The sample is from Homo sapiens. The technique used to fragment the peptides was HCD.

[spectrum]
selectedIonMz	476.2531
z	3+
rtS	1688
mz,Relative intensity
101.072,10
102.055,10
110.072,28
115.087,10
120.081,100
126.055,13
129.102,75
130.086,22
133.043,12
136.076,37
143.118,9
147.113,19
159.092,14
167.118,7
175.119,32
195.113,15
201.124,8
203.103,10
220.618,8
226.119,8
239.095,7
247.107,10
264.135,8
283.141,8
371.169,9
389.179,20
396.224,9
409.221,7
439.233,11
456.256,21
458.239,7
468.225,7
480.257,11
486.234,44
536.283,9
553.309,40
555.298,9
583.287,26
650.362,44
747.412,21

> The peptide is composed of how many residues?
A total of 13 residues.

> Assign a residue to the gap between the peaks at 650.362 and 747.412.
The distance between the peaks is 97.050, which fits the residue mass of proline (P), 97.053.

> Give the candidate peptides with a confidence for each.
QYPPPPPPPPPSR (0.98)

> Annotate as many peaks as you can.
101.072 is a1; 136.076 is immonium Y; 167.118 is PP-CO internal; 175.119 is y1; 195.113 is PP internal; 264.135 is a2; 371.169 is b3-H2O; 389.179 is b3; 439.233 is y4-NH3; 456.256 is y4; 458.239 is a4; 468.225 is b4-H2O; 486.234 is b4; 536.283 is y5-NH3; 553.309 is y5; 583.287 is b5; 650.362 is y6; 747.412 is y7

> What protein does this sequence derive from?
Probable ATP-dependent RNA helicase DDX17 (DDX17, Q92841), residues 716 to 728.